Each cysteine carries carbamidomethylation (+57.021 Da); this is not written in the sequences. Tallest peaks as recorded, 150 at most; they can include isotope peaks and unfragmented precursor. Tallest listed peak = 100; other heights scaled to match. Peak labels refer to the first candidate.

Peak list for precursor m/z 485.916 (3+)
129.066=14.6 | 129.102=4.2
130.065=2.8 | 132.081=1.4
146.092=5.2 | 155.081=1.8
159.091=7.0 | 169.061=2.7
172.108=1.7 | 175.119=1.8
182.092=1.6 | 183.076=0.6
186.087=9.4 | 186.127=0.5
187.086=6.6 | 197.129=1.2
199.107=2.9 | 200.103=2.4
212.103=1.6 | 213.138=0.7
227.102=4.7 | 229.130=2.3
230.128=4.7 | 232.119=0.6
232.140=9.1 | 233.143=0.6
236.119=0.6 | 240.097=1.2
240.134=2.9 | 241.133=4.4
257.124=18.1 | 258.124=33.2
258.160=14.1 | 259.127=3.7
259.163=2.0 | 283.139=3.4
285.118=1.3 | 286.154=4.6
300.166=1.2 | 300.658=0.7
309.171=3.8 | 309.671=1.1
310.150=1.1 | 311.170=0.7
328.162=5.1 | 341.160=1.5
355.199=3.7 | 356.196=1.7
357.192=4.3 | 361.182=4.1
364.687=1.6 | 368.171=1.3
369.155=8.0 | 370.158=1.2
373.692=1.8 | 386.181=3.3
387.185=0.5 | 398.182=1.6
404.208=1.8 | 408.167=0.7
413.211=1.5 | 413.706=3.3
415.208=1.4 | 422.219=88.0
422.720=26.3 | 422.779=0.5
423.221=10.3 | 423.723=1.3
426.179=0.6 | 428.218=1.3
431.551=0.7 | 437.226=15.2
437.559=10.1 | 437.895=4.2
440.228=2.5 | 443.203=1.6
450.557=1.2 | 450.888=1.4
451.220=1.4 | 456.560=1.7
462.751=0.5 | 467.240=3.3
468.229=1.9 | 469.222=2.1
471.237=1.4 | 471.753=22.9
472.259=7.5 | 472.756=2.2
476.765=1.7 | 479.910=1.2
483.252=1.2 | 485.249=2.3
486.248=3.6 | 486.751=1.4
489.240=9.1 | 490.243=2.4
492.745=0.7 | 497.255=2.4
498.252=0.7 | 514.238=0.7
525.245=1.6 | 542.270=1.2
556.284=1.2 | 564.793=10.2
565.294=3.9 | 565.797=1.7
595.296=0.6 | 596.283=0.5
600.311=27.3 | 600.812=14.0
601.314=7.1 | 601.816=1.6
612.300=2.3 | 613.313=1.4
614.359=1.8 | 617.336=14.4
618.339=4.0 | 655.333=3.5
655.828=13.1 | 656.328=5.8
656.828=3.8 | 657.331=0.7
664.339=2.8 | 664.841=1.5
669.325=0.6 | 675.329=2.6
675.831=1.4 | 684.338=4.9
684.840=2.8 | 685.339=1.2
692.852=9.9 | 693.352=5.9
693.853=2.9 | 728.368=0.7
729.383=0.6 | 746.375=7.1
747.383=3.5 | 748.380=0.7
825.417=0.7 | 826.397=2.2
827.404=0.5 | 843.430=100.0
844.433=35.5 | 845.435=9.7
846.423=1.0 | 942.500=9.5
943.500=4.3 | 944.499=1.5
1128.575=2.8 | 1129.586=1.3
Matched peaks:
b2	129.066
W immonium	159.091
internal-QA-CO	172.108
y1	175.119
internal-GQ	186.087
internal-VP	197.129
internal-PE-CO	199.107
internal-QA	200.103
internal-PE	227.102
a3	229.130
internal-AW-CO	230.128
y2	232.140
y2 13C	233.143
y4-H2O++	236.119
b3-NH3	240.097
b3	257.124
internal-AW	258.124
internal-WV-CO	258.160
internal-AW 13C	259.127
internal-WV-CO 13C	259.163
internal-WV	286.154
y5-H2O++	300.166
y5-NH3++	300.658
y5++	309.171
y5++ 13C	309.671
b4-H2O	310.150
b4	328.162
internal-PEK	355.199
internal-AWV	357.192
y3	361.182
y6-H2O++	364.687
y6++	373.692
internal-QAW	386.181
internal-QAW 13C	387.185
y7-H2O++	413.211
y7-NH3++	413.706
y7++	422.219
y7++ 13C	422.720
y7++ 13C2	423.221
y7++ 13C3	423.723
internal-GQAW	443.203
y8-H2O++	462.751
y8++	471.753
y8++ 13C	472.259
p-H2O+++	479.910
internal-PEKQ	483.252
internal-QAWV	485.249
a5	486.248
y4	489.240
y4 13C	490.243
b5	514.238
y9-NH3++	556.284
y9++	564.793
y9++ 13C	565.294
y9++ 13C2	565.797
b6-H2O	595.296
b6-NH3	596.283
y10++	600.311
y10++ 13C	600.812
y10++ 13C2	601.314
y10++ 13C3	601.816
internal-PEKQE	612.300
b6	613.313
y5	617.336
y5 13C	618.339
y11-H2O++	655.333
y11-NH3++	655.828
y11-NH3++ 13C	656.328
y11-NH3++ 13C2	656.828
y11-NH3++ 13C3	657.331
y11++	664.339
y11++ 13C	664.841
y12-NH3++	684.338
y12-NH3++ 13C	684.840
y12-NH3++ 13C2	685.339
y12++	692.852
y12++ 13C	693.352
y12++ 13C2	693.853
y6-H2O	728.368
y6	746.375
y6 13C	747.383
y6 13C2	748.380
y7-H2O	825.417
y7-NH3	826.397
y7-NH3 13C	827.404
y7	843.430
y7 13C	844.433
y7 13C2	845.435
y8	942.500
y8 13C	943.500
y8 13C2	944.499
y9	1128.575
y9 13C	1129.586
Best match: AGQAWVPEKQEGR (99%)
Elemental formula: C63H98N20O20
Theoretical neutral mass: 1454.7266 Da
Organism: Homo sapiens
Neutral mass: 1454.726 Da
Order not shown by the fragments: none

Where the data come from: The sample under study is from Homo sapiens. Tandem mass spectra were obtained by HCD.